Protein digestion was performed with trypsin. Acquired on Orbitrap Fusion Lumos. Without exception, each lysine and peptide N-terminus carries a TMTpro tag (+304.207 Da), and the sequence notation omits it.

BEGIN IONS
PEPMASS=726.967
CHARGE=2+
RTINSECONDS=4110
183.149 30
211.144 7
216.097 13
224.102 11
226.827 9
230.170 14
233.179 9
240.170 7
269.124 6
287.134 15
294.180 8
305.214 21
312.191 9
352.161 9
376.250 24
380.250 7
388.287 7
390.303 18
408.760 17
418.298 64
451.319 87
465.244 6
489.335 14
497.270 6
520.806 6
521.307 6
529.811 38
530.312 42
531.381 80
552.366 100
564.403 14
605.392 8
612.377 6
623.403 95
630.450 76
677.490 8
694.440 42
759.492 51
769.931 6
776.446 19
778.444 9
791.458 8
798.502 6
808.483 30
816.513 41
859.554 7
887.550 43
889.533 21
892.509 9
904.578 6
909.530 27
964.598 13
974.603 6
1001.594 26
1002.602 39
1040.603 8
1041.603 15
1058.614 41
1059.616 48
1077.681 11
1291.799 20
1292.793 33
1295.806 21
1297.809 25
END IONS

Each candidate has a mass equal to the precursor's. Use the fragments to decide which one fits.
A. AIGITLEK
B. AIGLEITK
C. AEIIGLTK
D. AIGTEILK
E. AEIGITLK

D, namely AIGTEILK.

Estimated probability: 99%
Annotation: 305.214 (cleaved tag), 376.250 (b1+), 451.319 (y1+), 489.335 (b2+), 564.403 (y2+), 677.490 (y3+), 776.446 (b5+), 889.533 (b6+), 964.598 (y6+), 1077.681 (y7+)
Probably mixed in: IIVEGANGPITNAATK [z=3] - 531.381 (b2+), 552.366 (y2+), 623.403 (y3+), 630.450 (b3+), 694.440 (y4+), 759.492 (b4+), 808.483 (y5+), 816.513 (b5+), 887.550 (b6+), 909.530 (y6+), 1001.594 (b7+), 1058.614 (b8+)